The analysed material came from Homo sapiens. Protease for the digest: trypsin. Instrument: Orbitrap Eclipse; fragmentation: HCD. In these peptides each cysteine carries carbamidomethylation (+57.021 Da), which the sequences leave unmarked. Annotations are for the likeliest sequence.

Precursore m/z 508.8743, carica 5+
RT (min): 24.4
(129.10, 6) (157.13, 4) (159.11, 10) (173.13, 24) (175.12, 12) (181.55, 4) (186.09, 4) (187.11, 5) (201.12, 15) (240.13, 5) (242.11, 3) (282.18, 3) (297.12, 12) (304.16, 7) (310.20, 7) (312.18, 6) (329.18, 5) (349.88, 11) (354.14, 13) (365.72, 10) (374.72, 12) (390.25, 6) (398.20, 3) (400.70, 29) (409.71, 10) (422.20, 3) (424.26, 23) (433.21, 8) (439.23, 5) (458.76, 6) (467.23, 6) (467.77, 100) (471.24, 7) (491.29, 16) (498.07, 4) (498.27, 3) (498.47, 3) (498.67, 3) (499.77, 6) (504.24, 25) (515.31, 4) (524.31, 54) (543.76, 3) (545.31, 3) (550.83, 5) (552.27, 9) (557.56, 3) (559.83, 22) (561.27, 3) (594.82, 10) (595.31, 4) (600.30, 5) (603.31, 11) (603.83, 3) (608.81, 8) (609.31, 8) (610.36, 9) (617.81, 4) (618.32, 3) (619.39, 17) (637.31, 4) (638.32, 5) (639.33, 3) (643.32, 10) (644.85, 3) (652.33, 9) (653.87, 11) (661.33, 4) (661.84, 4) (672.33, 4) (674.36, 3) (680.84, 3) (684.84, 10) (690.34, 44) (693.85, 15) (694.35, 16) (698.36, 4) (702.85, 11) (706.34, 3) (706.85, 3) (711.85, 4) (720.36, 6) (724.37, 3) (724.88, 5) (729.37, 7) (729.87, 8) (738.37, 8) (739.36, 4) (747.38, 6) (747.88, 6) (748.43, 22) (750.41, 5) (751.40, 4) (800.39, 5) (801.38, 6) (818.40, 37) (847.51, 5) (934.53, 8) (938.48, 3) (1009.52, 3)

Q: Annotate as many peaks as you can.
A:
- 467.77: y8++
- 524.31: y9++
- 424.26: y7++
- 748.43: y6+
- 559.83: y10++
- 619.39: y5+
- 491.29: y4+
- 354.14: b4-H2O+
- 374.72: y6++
- 297.12: b3-H2O+
- 175.12: y1+
- 349.88: y9+++
- 653.87: y12++
- 702.85: b14-H2O++
- 365.72: y6-H2O++
- 159.11: int SV-CO
- 552.27: b11-H2O++
- 652.33: b13-H2O++
- 610.36: y11++
- 609.31: b12-H2O++ iso1
- 934.53: y8+
- 738.37: b15-H2O++
- 608.81: b12-H2O++
- 310.20: y5++
- 467.23: b5-H2O+
- 390.25: y3+
- 747.88: b15++ iso1
- 747.38: b15++
- 312.18: y8+++
- 458.76: y8-H2O++
- 847.51: y7+
- 187.11: int SV
- 550.83: y10-H2O++
- 661.84: b13++ iso1
- 186.09: int GQ
- 711.85: b14++
- 661.33: b13++
- 515.31: y9-H2O++
- 617.81: b12++
- 561.27: b11++

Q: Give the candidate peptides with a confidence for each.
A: EGQGLGKHEQGLSTALSVEKTSKR
Posterior probability: 99%
Likely co-fragmented peptide: SLQSVAEER, charge 2, m/z 509.76; its peaks: b2+ 201.12, y2+ 304.16, b3+ 329.18, y3+ 433.21, y4+ 504.24, y5+ 603.31, y6+ 690.34, y7+ 818.40